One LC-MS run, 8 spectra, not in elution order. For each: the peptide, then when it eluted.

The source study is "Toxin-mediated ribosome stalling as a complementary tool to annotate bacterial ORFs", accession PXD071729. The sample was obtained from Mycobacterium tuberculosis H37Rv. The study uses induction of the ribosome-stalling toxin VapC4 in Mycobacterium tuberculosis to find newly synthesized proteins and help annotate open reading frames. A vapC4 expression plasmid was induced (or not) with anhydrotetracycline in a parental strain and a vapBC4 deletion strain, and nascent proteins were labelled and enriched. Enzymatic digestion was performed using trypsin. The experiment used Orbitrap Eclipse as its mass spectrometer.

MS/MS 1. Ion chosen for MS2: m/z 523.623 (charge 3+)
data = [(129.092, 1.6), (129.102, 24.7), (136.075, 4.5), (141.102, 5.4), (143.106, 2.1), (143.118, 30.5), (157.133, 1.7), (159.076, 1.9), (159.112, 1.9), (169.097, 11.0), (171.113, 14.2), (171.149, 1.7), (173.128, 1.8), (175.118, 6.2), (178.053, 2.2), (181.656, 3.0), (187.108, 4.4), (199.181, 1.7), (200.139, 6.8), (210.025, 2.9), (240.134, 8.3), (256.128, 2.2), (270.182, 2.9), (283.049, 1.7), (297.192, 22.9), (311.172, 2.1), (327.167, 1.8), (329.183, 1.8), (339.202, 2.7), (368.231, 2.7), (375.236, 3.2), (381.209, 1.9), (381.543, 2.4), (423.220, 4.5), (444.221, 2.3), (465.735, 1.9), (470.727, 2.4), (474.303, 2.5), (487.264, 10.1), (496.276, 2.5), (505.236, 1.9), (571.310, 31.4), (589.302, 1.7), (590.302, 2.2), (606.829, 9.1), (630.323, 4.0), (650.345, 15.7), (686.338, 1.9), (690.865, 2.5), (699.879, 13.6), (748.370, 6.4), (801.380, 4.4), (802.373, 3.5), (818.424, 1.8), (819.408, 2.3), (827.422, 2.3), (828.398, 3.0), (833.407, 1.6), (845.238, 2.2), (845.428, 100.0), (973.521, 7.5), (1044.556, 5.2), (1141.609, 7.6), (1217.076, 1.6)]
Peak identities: 175.118 is y1, 590.302 is y4, 748.370 is y6, 845.428 is y7, 423.220 is y7 2+, 973.521 is y8, 487.264 is y8 2+, 1044.556 is y9, 1141.609 is y10, 571.310 is y10 2+, 606.829 is y11 2+, 650.345 is y12 2+, 699.879 is y13 2+, 171.113 is b2, 270.182 is b3, 827.422 is y7-H2O, 828.398 is y7-NH3, 690.865 is y13-H2O 2+, 339.202 is b4-H2O, 143.118 is a2, 141.102 is internal AP-CO, 159.076 is internal SA, 159.112 is internal VS-CO, 169.097 is internal AP, 187.108 is internal VS, 200.139 is internal AK, 240.134 is internal APA, 256.128 is internal SAP, 297.192 is internal PAK, 327.167 is internal SAPA, 368.231 is internal APAK
Suggested sequence: AVVSAPAKPGTTWQR, probability 99%
Retention time: 51.7 min

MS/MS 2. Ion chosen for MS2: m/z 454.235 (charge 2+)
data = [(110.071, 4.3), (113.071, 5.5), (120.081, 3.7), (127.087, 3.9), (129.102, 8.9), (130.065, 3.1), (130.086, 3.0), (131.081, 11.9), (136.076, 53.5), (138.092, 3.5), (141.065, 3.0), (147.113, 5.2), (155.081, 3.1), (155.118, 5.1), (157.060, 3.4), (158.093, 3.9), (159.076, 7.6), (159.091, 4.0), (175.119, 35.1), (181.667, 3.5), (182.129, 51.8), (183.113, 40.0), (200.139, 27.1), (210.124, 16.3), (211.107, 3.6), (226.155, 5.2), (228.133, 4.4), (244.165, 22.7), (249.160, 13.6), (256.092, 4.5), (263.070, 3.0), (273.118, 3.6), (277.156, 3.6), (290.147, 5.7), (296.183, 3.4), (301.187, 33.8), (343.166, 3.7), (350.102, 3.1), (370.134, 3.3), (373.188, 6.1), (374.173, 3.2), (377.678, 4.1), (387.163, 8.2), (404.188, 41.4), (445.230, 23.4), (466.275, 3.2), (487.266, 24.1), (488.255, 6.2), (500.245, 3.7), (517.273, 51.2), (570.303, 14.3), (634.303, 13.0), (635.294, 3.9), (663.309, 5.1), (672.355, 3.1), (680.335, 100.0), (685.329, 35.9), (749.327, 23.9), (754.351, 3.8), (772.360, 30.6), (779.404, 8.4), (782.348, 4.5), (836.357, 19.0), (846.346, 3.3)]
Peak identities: 175.119 is y1, 290.147 is y2, 404.188 is y3, 517.273 is y4, 680.335 is y5, 779.404 is y6, 228.133 is b2, 158.093 is y1-NH3, 273.118 is y2-NH3, 387.163 is y3-NH3, 500.245 is y4-NH3, 663.309 is y5-NH3, 210.124 is b2-H2O, 211.107 is b2-NH3, 373.188 is b3-H2O, 374.173 is b3-NH3, 200.139 is a2, 445.230 is p-H2O 2+, 249.160 is internal YL-CO, 277.156 is internal YL, 136.076 is immonium Y
Suggested sequence: QVYLNDR, probability 99%
Another precursor seems to contribute: ASDM(ox)WGPK, charge 2, m/z 454.20; its peaks: 147.113 is y1, 159.076 is b2, 244.165 is y2, 301.187 is y3, 487.266 is y4, 634.303 is y5, 749.327 is y6, 836.357 is y7
Retention time: 36.5 min

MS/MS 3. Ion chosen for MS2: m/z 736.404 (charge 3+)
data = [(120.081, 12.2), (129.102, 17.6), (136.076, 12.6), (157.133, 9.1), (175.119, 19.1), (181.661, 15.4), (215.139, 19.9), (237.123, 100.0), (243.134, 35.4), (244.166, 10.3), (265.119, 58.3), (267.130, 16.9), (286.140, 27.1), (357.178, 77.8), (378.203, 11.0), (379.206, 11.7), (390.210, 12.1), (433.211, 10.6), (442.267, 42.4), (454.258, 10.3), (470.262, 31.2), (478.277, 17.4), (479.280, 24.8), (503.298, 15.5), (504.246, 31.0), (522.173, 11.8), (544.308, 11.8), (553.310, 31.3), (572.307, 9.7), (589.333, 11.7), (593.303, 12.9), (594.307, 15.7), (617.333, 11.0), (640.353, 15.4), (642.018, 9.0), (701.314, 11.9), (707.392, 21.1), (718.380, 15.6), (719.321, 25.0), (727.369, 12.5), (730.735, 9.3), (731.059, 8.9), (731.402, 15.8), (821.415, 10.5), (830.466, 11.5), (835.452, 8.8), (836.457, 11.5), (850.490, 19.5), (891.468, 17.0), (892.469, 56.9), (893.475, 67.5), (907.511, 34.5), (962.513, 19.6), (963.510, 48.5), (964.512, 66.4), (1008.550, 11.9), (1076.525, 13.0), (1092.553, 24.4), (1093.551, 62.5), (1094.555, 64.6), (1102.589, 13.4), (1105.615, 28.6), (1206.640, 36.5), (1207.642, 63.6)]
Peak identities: 175.119 is y1, 390.210 is y4, 503.298 is y5, 640.353 is y6, 850.490 is y8, 907.511 is y9, 454.258 is y9 2+, 1008.550 is y10, 1105.615 is y11, 553.310 is y11 2+, 731.402 is b6, 1102.589 is b10, 544.308 is y11-H2O 2+, 730.735 is p-NH3 3+, 120.081 is immonium F
Suggested sequence: KVNLEFVSANPTGPIHIGGTR, probability 99%
Another precursor seems to contribute: TYLEAGQIDGFVR, charge 2, m/z 734.88; its peaks: 265.119 is b2, 378.203 is b3, 478.277 is y4, 593.303 is y5, 891.468 is y8
Retention time: 87.6 min

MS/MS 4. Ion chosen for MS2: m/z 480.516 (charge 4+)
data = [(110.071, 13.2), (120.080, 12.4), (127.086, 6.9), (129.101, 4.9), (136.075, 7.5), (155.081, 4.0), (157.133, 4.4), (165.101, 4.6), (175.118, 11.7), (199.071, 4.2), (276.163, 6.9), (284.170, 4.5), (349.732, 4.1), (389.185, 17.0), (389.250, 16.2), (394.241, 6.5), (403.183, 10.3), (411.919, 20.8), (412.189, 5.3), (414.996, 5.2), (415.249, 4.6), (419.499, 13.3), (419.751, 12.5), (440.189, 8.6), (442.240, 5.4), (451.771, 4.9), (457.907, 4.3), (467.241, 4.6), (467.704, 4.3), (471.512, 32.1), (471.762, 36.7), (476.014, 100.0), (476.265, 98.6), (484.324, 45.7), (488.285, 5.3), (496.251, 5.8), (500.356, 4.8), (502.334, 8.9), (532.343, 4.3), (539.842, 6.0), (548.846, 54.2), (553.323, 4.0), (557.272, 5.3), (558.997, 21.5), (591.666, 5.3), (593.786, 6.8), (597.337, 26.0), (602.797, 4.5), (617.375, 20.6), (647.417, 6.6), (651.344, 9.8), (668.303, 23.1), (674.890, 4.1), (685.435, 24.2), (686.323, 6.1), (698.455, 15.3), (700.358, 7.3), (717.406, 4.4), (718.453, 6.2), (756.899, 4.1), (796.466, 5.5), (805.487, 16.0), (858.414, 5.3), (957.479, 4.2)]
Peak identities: 175.118 is y1, 276.163 is y2, 389.250 is y3, 502.334 is y4, 698.455 is y6, 349.732 is y6 2+, 484.324 is y8 2+, 548.846 is y9 2+, 617.375 is y10 2+, 411.919 is y10 3+, 674.890 is y11 2+, 558.997 is y14 3+, 419.499 is y14 4+, 597.337 is y15 3+, 412.189 is b7 2+, 539.842 is y9-H2O 2+, 440.189 is b4-H2O, 668.303 is b6-H2O, 403.183 is b7-H2O 2+, 467.704 is b8-H2O 2+, 700.358 is b12-H2O 2+, 756.899 is b13-H2O 2+, 476.014 is p-H2O 4+, 476.265 is p-NH3 4+, 442.240 is internal DGRL, 110.071 is immonium H, 419.751 is y14 4+ isotope
Suggested sequence: EDGRLDHELRPVIITR, probability 99%
Retention time: 64.9 min

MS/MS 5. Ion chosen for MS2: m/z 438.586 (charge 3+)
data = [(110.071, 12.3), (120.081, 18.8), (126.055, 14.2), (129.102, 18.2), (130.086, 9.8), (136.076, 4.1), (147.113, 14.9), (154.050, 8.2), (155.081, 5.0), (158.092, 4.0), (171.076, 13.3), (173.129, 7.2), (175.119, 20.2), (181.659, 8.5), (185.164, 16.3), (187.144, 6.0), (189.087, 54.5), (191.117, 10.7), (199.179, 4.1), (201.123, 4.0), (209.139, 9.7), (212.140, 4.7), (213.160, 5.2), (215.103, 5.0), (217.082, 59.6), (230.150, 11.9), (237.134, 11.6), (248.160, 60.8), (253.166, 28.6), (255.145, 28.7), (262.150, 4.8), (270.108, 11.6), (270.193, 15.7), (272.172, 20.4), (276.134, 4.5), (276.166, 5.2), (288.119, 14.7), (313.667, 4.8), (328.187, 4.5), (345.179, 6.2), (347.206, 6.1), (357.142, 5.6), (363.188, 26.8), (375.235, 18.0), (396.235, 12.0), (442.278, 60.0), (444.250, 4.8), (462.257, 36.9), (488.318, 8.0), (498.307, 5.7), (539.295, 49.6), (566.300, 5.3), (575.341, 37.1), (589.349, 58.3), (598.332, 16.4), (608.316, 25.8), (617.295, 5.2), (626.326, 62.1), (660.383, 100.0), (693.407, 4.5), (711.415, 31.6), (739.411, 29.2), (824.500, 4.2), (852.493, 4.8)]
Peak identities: 147.113 is y1, 248.160 is y2, 363.188 is y3, 462.257 is y4, 575.341 is y5, 270.193 is b2, 539.295 is b5, 626.326 is b6, 313.667 is b6 2+, 739.411 is b7, 852.493 is b8, 129.102 is y1-H2O, 130.086 is y1-NH3, 230.150 is y2-H2O, 345.179 is y3-H2O, 444.250 is y4-H2O, 253.166 is b2-NH3, 175.119 is b3-H2O 2+, 608.316 is b6-H2O, 598.332 is a6, 711.415 is a7, 824.500 is a8, 270.108 is internal PGD, 328.187 is internal LVD, 357.142 is internal PGDS
Suggested sequence: LRPGDSLLVDTK, probability 99%
Retention time: 62.0 min

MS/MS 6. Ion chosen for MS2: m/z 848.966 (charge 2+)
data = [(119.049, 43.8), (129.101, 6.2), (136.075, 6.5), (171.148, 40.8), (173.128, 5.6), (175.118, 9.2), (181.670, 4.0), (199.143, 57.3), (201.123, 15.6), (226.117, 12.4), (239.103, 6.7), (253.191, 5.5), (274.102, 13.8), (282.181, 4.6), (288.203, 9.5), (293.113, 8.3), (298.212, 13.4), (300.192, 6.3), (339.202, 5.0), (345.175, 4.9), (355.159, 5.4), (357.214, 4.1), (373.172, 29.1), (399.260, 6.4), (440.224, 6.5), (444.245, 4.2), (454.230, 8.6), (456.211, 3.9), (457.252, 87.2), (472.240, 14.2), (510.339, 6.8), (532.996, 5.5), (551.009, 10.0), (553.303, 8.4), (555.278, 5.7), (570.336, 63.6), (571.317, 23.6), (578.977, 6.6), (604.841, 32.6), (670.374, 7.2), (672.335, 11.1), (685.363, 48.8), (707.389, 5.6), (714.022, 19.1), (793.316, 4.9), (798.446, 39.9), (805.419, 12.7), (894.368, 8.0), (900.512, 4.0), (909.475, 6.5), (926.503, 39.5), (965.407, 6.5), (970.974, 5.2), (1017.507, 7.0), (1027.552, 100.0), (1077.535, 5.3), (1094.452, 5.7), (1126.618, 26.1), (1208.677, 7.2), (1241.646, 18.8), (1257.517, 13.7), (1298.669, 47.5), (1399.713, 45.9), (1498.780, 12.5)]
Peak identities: 175.118 is y1, 457.252 is y5, 570.336 is y6, 685.363 is y7, 798.446 is y8, 926.503 is y9, 1027.552 is y10, 1126.618 is y11, 1241.646 is y12, 1298.669 is y13, 1399.713 is y14, 1498.780 is y15, 199.143 is b2, 298.212 is b3, 399.260 is b4, 670.374 is b7, 440.224 is y5-NH3, 909.475 is y9-NH3, 553.303 is b6-H2O, 171.148 is a2, 173.128 is internal VT-CO, 201.123 is internal VT, 274.102 is internal TGD, 282.181 is internal VVT-H2O, 300.192 is internal VVT, 357.214 is internal VVTG, 373.172 is internal VTGD
Suggested sequence: VVVTGDVTQIDLPGGAR, probability 99%
Retention time: 83.9 min

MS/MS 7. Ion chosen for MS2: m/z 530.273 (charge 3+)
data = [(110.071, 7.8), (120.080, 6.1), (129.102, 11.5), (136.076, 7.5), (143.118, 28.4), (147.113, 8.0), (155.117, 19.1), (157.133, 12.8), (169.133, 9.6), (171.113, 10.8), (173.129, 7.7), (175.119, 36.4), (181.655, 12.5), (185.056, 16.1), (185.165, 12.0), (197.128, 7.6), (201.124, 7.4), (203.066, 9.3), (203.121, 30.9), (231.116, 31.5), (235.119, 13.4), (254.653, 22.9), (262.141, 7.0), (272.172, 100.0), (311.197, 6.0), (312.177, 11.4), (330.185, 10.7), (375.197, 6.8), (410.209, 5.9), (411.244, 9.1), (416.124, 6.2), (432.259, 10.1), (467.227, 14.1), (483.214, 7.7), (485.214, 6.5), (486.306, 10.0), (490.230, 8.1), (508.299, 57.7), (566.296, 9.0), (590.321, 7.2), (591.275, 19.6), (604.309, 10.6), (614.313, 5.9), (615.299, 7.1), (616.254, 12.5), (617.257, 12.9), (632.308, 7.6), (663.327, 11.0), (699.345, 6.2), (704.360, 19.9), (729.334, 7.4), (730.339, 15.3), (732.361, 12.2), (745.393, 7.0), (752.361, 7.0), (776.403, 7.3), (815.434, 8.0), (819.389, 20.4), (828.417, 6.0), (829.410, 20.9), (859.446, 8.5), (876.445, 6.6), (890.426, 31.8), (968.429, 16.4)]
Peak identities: 175.119 is y1, 312.177 is y2, 411.244 is y3, 508.299 is y4, 254.653 is y4 2+, 311.197 is y5 2+, 467.227 is b4, 566.296 is b5, 968.429 is b9, 776.403 is y7-NH3, 110.071 is immonium H
Suggested sequence: TDLHVTEGDLPVHR, probability 99%
Another precursor seems to contribute: GLADLTDAER, charge 2, m/z 530.77; its peaks: 171.113 is b2, 375.197 is y3, 490.230 is y4, 591.275 is y5, 704.360 is y6, 819.389 is y7, 890.426 is y8
Retention time: 59.7 min

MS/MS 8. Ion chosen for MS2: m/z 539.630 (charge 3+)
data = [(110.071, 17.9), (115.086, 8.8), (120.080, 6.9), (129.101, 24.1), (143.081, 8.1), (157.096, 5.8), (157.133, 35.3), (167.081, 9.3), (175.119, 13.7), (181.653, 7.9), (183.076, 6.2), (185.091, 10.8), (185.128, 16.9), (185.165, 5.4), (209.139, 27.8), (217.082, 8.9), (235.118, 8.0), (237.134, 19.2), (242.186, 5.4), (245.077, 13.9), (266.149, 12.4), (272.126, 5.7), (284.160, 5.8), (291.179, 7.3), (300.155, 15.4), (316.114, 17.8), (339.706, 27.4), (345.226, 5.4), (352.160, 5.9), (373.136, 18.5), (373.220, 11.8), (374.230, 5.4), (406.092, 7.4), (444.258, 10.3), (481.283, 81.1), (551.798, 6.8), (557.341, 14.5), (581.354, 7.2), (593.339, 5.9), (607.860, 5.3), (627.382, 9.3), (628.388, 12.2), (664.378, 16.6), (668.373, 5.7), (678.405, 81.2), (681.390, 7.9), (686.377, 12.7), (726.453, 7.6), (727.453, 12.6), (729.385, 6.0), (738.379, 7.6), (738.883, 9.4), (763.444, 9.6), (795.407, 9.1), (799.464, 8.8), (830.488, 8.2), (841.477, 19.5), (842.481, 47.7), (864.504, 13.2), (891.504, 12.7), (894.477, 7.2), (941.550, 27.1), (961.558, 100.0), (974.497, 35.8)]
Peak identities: 175.119 is y1, 345.226 is y3, 581.354 is y5, 291.179 is y5 2+, 678.405 is y6, 339.706 is y6 2+, 864.504 is y8, 961.558 is y9, 481.283 is y9 2+, 185.128 is b2, 300.155 is b3, 157.133 is a2, 129.101 is internal GV-CO, 157.096 is internal GV, 167.081 is internal PS-H2O, 185.091 is internal PS, 217.082 is internal DE-CO, 235.118 is internal PH, 245.077 is internal DE, 266.149 is internal VPS-H2O, 284.160 is internal VPS, 316.114 is internal ADE, 373.136 is internal DEAG, 110.071 is immonium H
Suggested sequence: LADEAGVPSVPHVIGR, probability 99%
Another precursor seems to contribute: HVDVPELLR, charge 2, m/z 539.31; its peaks: 237.134 is b2, 352.160 is b3, 627.382 is y5, 726.453 is y6, 841.477 is y7
Retention time: 72.8 min